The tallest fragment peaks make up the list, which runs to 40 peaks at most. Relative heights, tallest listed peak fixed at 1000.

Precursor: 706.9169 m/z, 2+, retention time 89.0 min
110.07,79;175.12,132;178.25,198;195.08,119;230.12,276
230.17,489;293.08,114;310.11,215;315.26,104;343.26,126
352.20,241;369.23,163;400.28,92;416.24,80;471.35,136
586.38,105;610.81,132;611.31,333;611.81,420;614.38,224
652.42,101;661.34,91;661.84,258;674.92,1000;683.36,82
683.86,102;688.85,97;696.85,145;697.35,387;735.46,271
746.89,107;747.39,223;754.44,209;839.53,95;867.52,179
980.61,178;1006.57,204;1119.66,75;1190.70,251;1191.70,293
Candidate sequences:
1) (tmt)-LGVDM(ox)GILPPR, probability 99%
PTMs: a TMT 6/10/11-plex tag on the N-terminus and oxidation on M5
Chemical formula: C60[13C]4H110N15[15N]O17S
Precursor error: +9.4 ppm
Matched intensity: 49%
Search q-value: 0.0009
Source protein: Protein-arginine kinase (mcsB, B8G1T2)
Position in protein: 295-305
Species: Desulfitobacterium hafniense
Measured neutral mass: 1411.819 Da
Order not shown by the fragments: V3-D4, G6-L8
Labelled peaks:
110.07,79 "none";175.12,132 "y1";178.25,198 "none";195.08,119 "none";230.12,276 "none"
230.17,489 "cleaved tag";293.08,114 "none";310.11,215 "none";315.26,104 "a1";343.26,126 "b1"
352.20,241 "y3-NH3";369.23,163 "y3";400.28,92 "b2";416.24,80 "none";471.35,136 "a3"
586.38,105 "a4";610.81,132 "none";611.31,333 "none";611.81,420 "none";614.38,224 "b4"
652.42,101 "y6";661.34,91 "none";661.84,258 "none";674.92,1000 "precursor-CH4SO²⁺";683.36,82 "none"
683.86,102 "none";688.85,97 "none";696.85,145 "none";697.35,387 "none";735.46,271 "y7-CH4SO"
746.89,107 "none";747.39,223 "none";754.44,209 "b6-CH4SO";839.53,95 "none";867.52,179 "b7-CH4SO"
980.61,178 "b8-CH4SO";1006.57,204 "y10-CH4SO";1119.66,75 "none";1190.70,251 "none";1191.70,293 "none"

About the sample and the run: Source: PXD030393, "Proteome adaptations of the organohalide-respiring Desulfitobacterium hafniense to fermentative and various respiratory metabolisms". The biological source of the sample is Desulfitobacterium hafniense DCB-2. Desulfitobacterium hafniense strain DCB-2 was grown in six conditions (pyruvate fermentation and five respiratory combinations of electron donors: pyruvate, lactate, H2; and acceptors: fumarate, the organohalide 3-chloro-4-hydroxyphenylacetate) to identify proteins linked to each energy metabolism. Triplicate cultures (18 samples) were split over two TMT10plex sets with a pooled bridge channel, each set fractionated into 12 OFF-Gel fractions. enzyme=trypsin. The instrument in this experiment was Orbitrap Fusion Lumos; ions were fragmented by HCD.